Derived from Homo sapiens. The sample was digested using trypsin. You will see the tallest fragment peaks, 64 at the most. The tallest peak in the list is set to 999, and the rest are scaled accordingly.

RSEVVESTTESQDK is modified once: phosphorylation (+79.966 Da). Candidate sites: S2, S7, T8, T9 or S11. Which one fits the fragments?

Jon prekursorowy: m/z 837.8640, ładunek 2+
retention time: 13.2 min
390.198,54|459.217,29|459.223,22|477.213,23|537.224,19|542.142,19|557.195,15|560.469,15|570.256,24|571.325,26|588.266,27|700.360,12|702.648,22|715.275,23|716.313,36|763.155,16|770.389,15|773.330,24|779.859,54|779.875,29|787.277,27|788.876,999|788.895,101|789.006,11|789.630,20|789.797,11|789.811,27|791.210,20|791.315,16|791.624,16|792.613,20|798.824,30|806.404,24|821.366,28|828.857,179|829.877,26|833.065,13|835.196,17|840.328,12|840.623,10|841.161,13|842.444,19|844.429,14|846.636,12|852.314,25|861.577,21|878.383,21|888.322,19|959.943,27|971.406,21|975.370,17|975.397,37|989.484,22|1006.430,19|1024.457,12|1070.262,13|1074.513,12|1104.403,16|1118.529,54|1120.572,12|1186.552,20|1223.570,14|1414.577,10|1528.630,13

Answer: S11 (RSEVVESTTES(ph)QDK). A modification at S11 accounts for y4 at 557.195, b9 at 989.484 and b10 at 1118.529, whereas one at T9 does not. Take y6 at 787.277, b9 at 989.484 and b10 at 1118.529: this evidence fits S11 and not T8. Localization to S11 is in line with y6 at 787.277, b9 at 989.484 and b10 at 1118.529; localization to S7 is not.

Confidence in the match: 99%
Matched peaks: 390.198 is y3 | 459.223 is y4-H3PO4 | 557.195 is y4 | 571.325 is b5 | 588.266 is y5-H3PO4 | 700.360 is b6 | 787.277 is y6 | 788.876 is p-H3PO4 2+ | 828.857 is p-H2O 2+ | 888.322 is y7 | 975.370 is y8 | 989.484 is b9 | 1006.430 is y9-H3PO4 | 1104.403 is y9 | 1118.529 is b10 | 1414.577 is y12-NH3 | 1528.630 is b13